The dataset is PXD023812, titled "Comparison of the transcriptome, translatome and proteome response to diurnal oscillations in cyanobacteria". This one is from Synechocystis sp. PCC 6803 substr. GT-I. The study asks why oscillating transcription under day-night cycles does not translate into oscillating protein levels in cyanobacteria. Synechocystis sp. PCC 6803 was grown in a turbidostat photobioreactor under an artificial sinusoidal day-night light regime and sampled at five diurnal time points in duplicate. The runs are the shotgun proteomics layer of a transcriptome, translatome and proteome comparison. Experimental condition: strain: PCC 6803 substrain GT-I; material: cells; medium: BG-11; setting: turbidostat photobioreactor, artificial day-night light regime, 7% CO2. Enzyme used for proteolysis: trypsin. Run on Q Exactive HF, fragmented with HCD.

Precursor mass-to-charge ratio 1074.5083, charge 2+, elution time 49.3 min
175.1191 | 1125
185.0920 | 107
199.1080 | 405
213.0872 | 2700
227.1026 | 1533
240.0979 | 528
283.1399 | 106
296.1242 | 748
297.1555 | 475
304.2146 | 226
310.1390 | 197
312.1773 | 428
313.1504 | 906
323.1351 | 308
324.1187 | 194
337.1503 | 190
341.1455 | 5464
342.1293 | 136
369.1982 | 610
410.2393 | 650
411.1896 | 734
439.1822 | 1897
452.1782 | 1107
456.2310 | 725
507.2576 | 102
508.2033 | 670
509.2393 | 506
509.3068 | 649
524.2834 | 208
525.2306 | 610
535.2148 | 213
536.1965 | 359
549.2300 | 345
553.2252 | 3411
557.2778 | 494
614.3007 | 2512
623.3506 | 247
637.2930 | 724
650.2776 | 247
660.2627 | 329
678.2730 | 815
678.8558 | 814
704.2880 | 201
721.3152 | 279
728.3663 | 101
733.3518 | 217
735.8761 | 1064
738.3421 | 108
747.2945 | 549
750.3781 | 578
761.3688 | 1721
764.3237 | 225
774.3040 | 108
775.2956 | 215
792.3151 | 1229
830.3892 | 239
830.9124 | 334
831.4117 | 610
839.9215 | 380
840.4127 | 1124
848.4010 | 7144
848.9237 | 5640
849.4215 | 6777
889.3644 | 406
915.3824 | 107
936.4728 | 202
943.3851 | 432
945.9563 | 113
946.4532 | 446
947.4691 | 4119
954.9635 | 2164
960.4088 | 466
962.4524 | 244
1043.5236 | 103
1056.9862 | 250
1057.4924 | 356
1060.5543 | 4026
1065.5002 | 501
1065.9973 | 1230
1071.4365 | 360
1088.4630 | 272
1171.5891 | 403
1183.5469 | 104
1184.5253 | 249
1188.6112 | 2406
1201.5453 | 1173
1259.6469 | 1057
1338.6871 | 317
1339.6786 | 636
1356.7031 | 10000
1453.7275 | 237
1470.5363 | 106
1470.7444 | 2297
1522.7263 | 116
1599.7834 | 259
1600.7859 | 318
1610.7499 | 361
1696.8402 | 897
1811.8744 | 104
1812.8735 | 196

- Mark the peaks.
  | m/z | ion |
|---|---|
| 175.1191 | y1 +R |
| 312.1773 | y2 +H |
| 369.1982 | y3 +G |
| 456.2310 | y4 +S |
| 557.2778 | y5 +T |
| 614.3007 | y6 +G |
| 761.3688 | y7 +F |
| 848.4010 | y8 +S |
| 947.4691 | y9 +V |
| 1060.5543 | y10 +L |
| 1188.6112 | y11 +Q |
| 1259.6469 | y12 +A |
| 1356.7031 | y13 +P |
| 678.8558 | y13²⁺ |
| 1470.7444 | y14 +N |
| 735.8761 | y14²⁺ |
| 1599.7834 | y15 +E |
| 1696.8402 | y16 +P |
| 848.9237 | y16²⁺ |
| 1811.8744 | y17 +D |
| 954.9635 | y18²⁺ +P |
| 240.0979 | b2 +[Gln->pyro-Glu]-QQ |
| 337.1503 | b3 +P |
| 452.1782 | b4 +D |
| 549.2300 | b5 +P |
| 678.2730 | b6 +E |
| 792.3151 | b7 +N |
| 889.3644 | b8 +P |
| 960.4088 | b9 +A |
| 1088.4630 | b10 +Q |
| 1201.5453 | b11 +L |
| 830.3892 | y8-H2O |
| 1043.5236 | y10-NH3 |
| 1171.5891 | y11-NH3 |
| 1338.6871 | y13-H2O |
| 1339.6786 | y13-NH3 |
| 1453.7275 | y14-NH3 |
| 839.9215 | y16-H2O²⁺ |
| 840.4127 | y16-NH3²⁺ |
| 945.9563 | y18-H2O²⁺ |
| 946.4532 | y18-NH3²⁺ |
| 660.2627 | b6-H2O |
| 774.3040 | b7-H2O |
| 775.2956 | b7-NH3 |
| 943.3851 | b9-NH3 |
| 1071.4365 | b10-NH3 |
| 1183.5469 | b11-H2O |
| 1184.5253 | b11-NH3 |
| 650.2776 | a6 |
| 764.3237 | a7 |
| 1065.5002 | p-H2O²⁺ |
| 1065.9973 | p-NH3²⁺ |
| 185.0920 | int(PD-CO) |
| 199.1080 | int(PE-CO) |
| 213.0872 | int(PD) |
| 227.1026 | int(PE) |
| 283.1399 | int(NPA) |
| 297.1555 | int(PAQ) |
| 310.1390 | int(PDP) |
| 324.1187 | int(DPE-H2O) |
| 341.1455 | int(QPD) |
| 342.1293 | int(DPE) |
| 410.2393 | int(PAQL) |
| 439.1822 | int(PDPE) |
| 509.2393 | int(PENPA) |
| 509.3068 | int(PAQLV) |
| 553.2252 | int(PDPEN) |
| 637.2930 | int(PENPAQ) |
| 849.4215 | y16²⁺+i |
| 1600.7859 | y15+i |
| 1812.8735 | y17+i |

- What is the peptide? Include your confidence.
  #1 [Gln->pyro-Glu]-QQPDPENPAQLVSFGTSGHR 0.99

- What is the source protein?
  Phosphoglucomutase (pgm, P74643), residues 47 to 66.

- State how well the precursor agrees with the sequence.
  m/z (calc) = 1074.5089; error = -0.5 ppm.